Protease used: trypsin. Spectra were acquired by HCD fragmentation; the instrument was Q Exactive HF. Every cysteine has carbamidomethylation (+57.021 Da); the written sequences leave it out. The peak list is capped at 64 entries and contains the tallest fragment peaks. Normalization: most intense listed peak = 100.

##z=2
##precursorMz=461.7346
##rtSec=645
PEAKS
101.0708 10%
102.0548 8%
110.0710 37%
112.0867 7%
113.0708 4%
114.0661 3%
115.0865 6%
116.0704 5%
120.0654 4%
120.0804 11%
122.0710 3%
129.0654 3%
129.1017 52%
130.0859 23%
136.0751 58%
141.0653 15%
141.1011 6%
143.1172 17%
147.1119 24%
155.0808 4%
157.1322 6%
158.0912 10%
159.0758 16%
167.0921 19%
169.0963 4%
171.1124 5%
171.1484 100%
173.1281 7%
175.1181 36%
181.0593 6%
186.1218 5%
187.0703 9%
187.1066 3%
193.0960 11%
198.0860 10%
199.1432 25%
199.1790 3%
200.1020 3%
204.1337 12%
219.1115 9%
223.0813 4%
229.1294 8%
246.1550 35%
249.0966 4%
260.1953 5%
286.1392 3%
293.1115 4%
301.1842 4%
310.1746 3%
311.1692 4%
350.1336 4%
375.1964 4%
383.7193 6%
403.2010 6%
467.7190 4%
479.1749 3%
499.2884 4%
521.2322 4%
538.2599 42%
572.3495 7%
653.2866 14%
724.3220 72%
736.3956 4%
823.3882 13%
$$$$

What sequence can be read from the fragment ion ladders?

For precursor m/z 461.7346 and charge 2+: neutral mass 921.455 Da.

From a start of water plus a proton (19.018), the y ions read from the C-terminal end:
y1 175.1181: +156.1003 = R
y2 246.1550: +71.0369 = A
y3 375.1964: +129.0414 = E
y4 538.2599: +163.0635 = Y
y5 653.2866: +115.0267 = D
y6 724.3220: +71.0354 = A
y7 823.3882: +99.0662 = V
Whole peptide (MH+) minus the last y ion: 99.07 = V

VVADYEAR, calculated mass 921.456 Da, is the peptide that was matched.

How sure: 0.99
Peak identities:
175.12,y1
246.16,y2
375.20,y3
538.26,y4
653.29,y5
724.32,y6
823.39,y7
199.14,b2
158.09,y1-NH3
229.13,y2-NH3
521.23,y4-NH3
171.15,a2
143.12,internal-VA-CO
159.08,internal-AD-CO
171.11,internal-VA
187.07,internal-AD
286.14,internal-VAD
293.11,internal-YE
350.13,internal-ADY
479.17,internal-ADYE
102.05,immonium E
112.09,immonium R-NH3
136.08,immonium Y